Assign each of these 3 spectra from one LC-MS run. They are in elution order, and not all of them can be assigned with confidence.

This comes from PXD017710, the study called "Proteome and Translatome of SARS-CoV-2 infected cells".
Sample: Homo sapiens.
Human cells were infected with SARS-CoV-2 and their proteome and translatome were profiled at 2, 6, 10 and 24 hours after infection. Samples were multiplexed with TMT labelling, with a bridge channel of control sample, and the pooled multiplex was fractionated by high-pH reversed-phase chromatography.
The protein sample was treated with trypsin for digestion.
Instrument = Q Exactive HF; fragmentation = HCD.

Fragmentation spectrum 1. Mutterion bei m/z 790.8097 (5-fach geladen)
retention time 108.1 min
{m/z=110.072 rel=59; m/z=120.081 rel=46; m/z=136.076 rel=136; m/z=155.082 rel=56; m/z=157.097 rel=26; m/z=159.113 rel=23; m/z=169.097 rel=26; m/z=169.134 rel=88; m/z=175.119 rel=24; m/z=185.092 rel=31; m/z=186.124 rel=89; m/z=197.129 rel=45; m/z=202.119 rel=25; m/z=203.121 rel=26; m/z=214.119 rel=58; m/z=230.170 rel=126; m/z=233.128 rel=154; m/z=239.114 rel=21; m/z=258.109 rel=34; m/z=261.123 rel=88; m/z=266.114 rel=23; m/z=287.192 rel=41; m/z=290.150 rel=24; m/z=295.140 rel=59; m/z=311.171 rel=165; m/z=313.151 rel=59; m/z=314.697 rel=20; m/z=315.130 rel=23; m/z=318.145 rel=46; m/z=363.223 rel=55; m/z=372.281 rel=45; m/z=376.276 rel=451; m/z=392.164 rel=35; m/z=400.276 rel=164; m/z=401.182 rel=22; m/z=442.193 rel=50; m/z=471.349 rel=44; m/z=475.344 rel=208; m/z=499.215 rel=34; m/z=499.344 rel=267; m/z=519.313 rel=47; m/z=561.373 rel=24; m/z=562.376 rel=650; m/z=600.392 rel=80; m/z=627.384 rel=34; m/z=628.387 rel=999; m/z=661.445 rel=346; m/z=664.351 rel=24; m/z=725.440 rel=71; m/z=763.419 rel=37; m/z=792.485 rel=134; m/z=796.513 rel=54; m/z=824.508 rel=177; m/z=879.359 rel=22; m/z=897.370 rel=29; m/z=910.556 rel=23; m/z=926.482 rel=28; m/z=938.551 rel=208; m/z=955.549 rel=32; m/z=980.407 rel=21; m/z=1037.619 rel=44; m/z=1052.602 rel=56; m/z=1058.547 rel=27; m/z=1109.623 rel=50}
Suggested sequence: [TMT6plex]-GLVEPVNVVDNGDGTHTVTYTPSQEGPYMVSVK[TMT6plex] selected as M+2 (fairly confident, 90%); else [TMT6plex]-GLVEPVNVVDN[Deamidated]GDGTHTVTYTPSQEGPYMVSVK[TMT6plex] selected as M+1 (doubtful, 5%)
Elemental formula: C168[13C]8H277N41[15N]2O57S | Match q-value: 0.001 | Protein: Filamin-B (FLNB, O75369) | Stretches of unproven order: V9-H16, T17-E25
Peak labels, assuming the first:
y1 +K[TMT6plex] 376.276
y2 +V 475.344
y3 +S 562.376
y4 +V 661.445
y5 +M 792.485
y6 +Y 955.549
y7 +P 1052.602
y8 +G 1109.623
y17 2+ 1058.547
b1 +[TMT6plex]-G 287.192
b2 +L 400.276
b3 +V 499.344
b4 +E 628.387
b5 +P 725.440
b6 +V 824.508
b7 +N 938.551
b8 +V 1037.619
a2 372.281
a3 471.349
a4 600.392
a6 796.513
a7 910.556
int. GP 155.082
int. PS-CO 157.097
int. PV-CO 169.134
int. PS 185.092
int. VN-CO 186.124
int. PV 197.129
int. VN 214.119
int. PY-CO 233.128
int. TH 239.114
int. QE 258.109
int. PY 261.123
int. PSQ-H2O 295.140
int. PVN 311.171
int. PSQ 313.151
int. QEG 315.130
int. GPY 318.145
int. PYM 392.164
int. PSQE 442.193
int. PSQEG 499.215
Imm-H 110.072
Imm-Y 136.076
tag ion 230.170

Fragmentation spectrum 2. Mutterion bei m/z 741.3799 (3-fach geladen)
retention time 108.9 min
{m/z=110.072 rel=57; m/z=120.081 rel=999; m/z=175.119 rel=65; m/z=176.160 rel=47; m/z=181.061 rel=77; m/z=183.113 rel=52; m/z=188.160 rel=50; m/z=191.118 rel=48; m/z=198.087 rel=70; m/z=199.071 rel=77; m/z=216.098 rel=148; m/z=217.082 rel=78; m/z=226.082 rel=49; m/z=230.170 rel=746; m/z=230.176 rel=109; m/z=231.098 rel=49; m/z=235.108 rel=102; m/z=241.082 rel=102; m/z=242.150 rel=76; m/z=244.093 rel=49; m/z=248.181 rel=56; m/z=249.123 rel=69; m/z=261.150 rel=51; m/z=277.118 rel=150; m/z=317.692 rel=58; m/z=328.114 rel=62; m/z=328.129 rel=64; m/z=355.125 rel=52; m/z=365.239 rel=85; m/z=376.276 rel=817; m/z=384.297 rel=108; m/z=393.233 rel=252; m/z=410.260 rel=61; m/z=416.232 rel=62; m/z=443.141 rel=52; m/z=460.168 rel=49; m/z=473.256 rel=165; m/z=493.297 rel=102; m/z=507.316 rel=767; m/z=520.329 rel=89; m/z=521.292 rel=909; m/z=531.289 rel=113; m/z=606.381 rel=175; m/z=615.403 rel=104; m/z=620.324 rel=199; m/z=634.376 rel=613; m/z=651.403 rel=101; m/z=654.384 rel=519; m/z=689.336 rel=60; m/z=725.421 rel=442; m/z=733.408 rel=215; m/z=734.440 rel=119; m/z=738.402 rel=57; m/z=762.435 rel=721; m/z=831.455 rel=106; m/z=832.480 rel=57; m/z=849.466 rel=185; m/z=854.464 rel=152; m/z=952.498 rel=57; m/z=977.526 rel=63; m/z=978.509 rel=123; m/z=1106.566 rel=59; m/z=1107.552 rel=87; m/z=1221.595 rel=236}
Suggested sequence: [TMT6plex]-YQLQSQ[Deamidated]ENFEAFMK[TMT6plex] (tentative, 55%); else [TMT6plex]-YQLQSQEN[Deamidated]FEAFMK[TMT6plex] (tentative, 45%)
Protein: Fatty acid-binding protein, liver (FABP1, P07148)
Peak labels, assuming the first:
y1 +K[TMT6plex] 376.276
y2 +M 507.316
y3 +F 654.384
y4 +A 725.421
y5 +E 854.464
b1 +[TMT6plex]-Y 393.233
b2 +Q 521.292
b3 +L 634.376
b4 +Q 762.435
b5 +S 849.466
b6 +Q[Deamidated] 978.509
b7 +E 1107.552
b8 +N 1221.595
b5-H2O 831.455
a1 365.239
a2 493.297
a3 606.381
a4 734.440
int. QS-H2O 198.087
int. SQ[Deamidated]-H2O 199.071
int. QS 216.098
int. SQ[Deamidated] 217.082
int. EN-H2O 226.082
int. QL 242.150
int. EN 244.093
int. FE-CO 249.123
int. FE 277.118
int. SQ[Deamidated]EN 460.168
Imm-F 120.081
tag ion 230.170

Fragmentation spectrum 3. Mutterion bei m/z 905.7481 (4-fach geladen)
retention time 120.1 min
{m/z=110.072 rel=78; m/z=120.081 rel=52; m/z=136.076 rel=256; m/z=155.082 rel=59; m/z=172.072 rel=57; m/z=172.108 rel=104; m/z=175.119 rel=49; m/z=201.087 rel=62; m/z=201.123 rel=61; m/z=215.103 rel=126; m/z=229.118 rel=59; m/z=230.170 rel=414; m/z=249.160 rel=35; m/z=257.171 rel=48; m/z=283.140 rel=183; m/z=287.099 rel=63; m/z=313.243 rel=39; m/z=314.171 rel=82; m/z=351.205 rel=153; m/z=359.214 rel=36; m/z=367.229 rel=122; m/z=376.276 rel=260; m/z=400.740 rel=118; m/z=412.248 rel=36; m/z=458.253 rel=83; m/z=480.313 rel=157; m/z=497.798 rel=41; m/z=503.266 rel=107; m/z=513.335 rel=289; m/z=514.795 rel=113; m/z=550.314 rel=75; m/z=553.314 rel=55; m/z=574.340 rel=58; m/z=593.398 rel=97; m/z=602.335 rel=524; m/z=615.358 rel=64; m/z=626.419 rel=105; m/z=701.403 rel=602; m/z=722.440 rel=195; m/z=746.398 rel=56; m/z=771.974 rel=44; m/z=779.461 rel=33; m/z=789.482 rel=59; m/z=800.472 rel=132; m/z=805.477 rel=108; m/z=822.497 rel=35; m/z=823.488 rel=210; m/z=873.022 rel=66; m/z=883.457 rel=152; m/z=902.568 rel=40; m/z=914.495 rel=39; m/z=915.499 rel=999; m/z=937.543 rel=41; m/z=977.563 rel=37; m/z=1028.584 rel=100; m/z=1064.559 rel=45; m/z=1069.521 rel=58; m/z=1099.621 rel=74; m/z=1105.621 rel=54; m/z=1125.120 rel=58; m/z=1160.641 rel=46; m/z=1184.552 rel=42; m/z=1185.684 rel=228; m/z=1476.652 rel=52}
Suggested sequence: [TMT6plex]-EGSVVVDLAAEAGGNFETTK[TMT6plex]PGELYIHK[TMT6plex] selected as M+1 (confident, 99%)
Elemental formula: C154[13C]12H263N36[15N]3O50 | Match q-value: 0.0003 | Protein: NAD(P) transhydrogenase, mitochondrial (NNT, Q13423) | Stretches of unproven order: G2-S3, A10-E11, G13-F16, P21-E23
Peak labels:
y1 +K[TMT6plex] 376.276
y2 +H 513.335
y2 2+ 257.171
y3 +I 626.419
y4 +Y 789.482
y5 +L 902.568
y8 +PGE 1185.684
y9 2+ +K[TMT6plex] 771.974
y10 2+ +T 822.497
y11 2+ +T 873.022
y12 2+ +E 937.543
y16 2+ 1125.120
y17 2+ +A 1160.641
b1 +[TMT6plex]-E 359.214
b3 +GS 503.266
b4 +V 602.335
b5 +V 701.403
b6 +V 800.472
b7 +D 915.499
b8 +L 1028.584
b9 +A 1099.621
a4 574.340
int. PG 155.082
int. GN 172.072
int. AE 201.087
int. DL-CO 201.123
int. VD 215.103
int. DL 229.118
int. VVD 314.171
Imm-H 110.072
Imm-F 120.081
Imm-Y 136.076
tag ion 230.170